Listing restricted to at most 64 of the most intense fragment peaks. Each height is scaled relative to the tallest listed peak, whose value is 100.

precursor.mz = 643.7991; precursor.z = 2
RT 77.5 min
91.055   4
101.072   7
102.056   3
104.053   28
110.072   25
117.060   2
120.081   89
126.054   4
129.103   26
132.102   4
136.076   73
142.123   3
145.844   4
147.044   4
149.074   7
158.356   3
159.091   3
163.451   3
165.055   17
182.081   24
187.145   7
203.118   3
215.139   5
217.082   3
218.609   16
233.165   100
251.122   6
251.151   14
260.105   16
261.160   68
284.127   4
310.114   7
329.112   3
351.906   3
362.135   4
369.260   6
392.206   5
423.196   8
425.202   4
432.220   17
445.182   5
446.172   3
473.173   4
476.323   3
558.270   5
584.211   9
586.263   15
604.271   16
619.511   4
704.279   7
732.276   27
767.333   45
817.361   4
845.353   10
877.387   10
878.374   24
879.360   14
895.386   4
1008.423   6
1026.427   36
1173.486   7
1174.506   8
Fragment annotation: 182.08 (y(1)); 432.22 (y(3)); 604.27 (y(5)); 767.33 (y(6)); 895.39 (y(7)); 1026.43 (y(8)); 1173.49 (y(9)); 261.16 (b(2)); 392.21 (b(3)); 586.26 (y(5)-H2O); 877.39 (y(7)-H2O); 878.37 (y(7)-NH3); 1008.42 (y(8)-H2O); 233.17 (a(2)); 251.15 (internal-HL); 260.11 (internal-MQ); 310.11 (internal-GDH); 423.20 (internal-GDHL); 473.17 (internal-YGDH); 101.07 (imm. Q); 104.05 (imm. M); 110.07 (imm. H); 120.08 (imm. F); 136.08 (imm. Y)
Putative IDs:
* IFMQYGDHLY | high
Calculated mass: 1285.5801 Da
Matched intensity: 72%
Bond coverage: 7 of 9
Precursor neutral mass: 1285.584 Da

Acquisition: The sample was prepared from Homo sapiens. Recorded for this sample: extract: MHC class I immunoprecipitated peptides. These are peptides measured without any protease digest. MS instrument: orbitrap.